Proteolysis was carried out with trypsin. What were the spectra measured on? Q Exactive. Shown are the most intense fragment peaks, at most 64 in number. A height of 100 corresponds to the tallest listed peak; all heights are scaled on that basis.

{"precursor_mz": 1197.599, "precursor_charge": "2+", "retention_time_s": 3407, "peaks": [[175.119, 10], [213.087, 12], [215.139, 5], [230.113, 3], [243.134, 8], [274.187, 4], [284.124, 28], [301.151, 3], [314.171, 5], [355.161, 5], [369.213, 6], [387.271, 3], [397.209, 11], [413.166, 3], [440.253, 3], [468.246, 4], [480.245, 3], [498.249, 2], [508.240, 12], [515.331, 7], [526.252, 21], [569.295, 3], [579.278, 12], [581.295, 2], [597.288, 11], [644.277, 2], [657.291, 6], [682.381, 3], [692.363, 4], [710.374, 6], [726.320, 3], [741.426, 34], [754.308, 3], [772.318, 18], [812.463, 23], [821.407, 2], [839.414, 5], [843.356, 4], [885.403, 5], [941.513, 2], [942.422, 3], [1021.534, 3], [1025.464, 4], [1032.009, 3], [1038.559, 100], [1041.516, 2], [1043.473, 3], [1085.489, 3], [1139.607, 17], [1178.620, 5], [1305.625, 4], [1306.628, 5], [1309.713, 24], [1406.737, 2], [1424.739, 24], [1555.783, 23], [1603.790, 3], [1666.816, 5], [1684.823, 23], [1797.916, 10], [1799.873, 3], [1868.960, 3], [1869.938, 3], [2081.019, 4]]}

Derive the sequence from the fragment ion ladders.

Precursor m/z 1197.599, charge 2+, neutral mass 2393.183 Da.

y series | from C-terminus | start H2O + H+ (19.018):
y1 175.119: +156.101 = R
y2 274.187: +99.068 = V
y3 387.271: +113.084 = L/I
y4 515.331: +128.060 = Q
y6 741.426: +226.095 = a gap, perhaps E + P
y7 812.463: +71.037 = A
y8 941.513: +129.050 = E
y9 1038.559: +97.046 = P
y10 1139.607: +101.048 = T
y12 1309.713: +170.106 = a gap, perhaps A + V, or G + L/I
y13 1424.739: +115.026 = D
y14 1555.783: +131.044 = M
y15 1684.823: +129.040 = E
y16 1797.916: +113.093 = L/I
y17 1868.960: +71.044 = A
Taking the last y ion from MH+ leaves 525.23 = residues not identified by this step

b series, read from the N-terminus, starting from a proton (1.007):
b2 243.134: +242.127 = a gap, perhaps E + L/I, or K + N
b3 314.171: +71.037 = A
b5 526.252: +212.081 = a gap, perhaps D + P
b6 597.288: +71.036 = A
b7 710.374: +113.086 = L/I
b8 839.414: +129.040 = E
b10 1085.489: +246.075 = a gap, perhaps D + M

The steps fix [gap 242.127]A[gap 212.081]ALEMD[gap 170.106]TPEA[gap 226.095]QLVR, where a mass stands for residues that they leave open. L is written for L/I.

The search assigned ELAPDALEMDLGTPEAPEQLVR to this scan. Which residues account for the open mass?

EL accounts for the 242.127 gap (calc. 242.127).
PD accounts for the 212.081 gap (calc. 212.080).
LG accounts for the 170.106 gap (calc. 170.106).
PE accounts for the 226.095 gap (calc. 226.095).
Peptide mass: 2393.178 Da (calculated).

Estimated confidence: 0.99
Peaks accounted for:
175.119: y1
274.187: y2
387.271: y3
515.331: y4
741.426: y6
812.463: y7
941.513: y8
1038.559: y9
1139.607: y10
1309.713: y12
1424.739: y13
1555.783: y14
1684.823: y15
1797.916: y16
1868.960: y17
2081.019: y19
243.134: b2
314.171: b3
526.252: b5
597.288: b6
710.374: b7
839.414: b8
1085.489: b10
1021.534: y9-NH3
1178.620: y11-H2O
1406.737: y13-H2O
1666.816: y15-H2O
1032.009: y19-H2O++
508.240: b5-H2O
579.278: b6-H2O
692.363: b7-H2O
821.407: b8-H2O
215.139: a2
569.295: a6
682.381: a7
213.087: PD internal
284.124: APD internal
355.161: PEQ internal
369.213: LGTP internal
397.209: LAPD internal
468.246: PEQL internal
657.291: PDALEM internal